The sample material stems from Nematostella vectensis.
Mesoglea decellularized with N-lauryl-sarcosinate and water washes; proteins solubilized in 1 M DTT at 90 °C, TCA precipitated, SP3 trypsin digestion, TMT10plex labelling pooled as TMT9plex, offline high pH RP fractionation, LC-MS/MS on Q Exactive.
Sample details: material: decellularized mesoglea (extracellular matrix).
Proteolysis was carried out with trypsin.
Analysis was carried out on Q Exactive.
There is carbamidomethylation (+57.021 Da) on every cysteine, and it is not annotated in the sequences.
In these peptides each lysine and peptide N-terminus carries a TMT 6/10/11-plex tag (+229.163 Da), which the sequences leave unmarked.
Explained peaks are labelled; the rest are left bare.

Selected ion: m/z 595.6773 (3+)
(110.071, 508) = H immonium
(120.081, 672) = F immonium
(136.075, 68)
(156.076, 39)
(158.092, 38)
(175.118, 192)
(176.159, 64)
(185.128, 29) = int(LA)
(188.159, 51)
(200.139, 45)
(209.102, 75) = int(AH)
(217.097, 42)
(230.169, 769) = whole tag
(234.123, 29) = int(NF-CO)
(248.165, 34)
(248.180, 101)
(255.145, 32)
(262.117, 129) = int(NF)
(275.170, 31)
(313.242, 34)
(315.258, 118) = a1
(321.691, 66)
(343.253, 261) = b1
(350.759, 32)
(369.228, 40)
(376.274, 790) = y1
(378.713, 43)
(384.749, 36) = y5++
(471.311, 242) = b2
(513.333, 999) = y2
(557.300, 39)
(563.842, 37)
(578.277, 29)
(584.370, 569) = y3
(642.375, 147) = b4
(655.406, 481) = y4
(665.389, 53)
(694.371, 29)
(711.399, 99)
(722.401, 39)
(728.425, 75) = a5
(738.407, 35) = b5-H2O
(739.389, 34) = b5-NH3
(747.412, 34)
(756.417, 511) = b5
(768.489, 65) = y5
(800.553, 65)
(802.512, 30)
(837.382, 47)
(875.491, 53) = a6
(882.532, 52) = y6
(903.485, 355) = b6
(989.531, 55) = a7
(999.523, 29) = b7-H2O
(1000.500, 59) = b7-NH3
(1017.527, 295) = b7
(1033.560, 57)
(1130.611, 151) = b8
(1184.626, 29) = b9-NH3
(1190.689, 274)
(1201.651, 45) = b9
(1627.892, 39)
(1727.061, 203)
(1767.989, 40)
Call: IQNGNFNLAAHK (0.99)
PTMs: only the fixed ones | Calculated mass: 1784.0099 Da | Matched intensity: 79% | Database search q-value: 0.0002 | From protein: Cilia-and flagella-associated protein 96 (NEMVEDRAFT_v1g173232, A7SQL2) | Residues: 32-43 | Organism: Nematostella vectensis | Order not shown by the fragments: N3-G4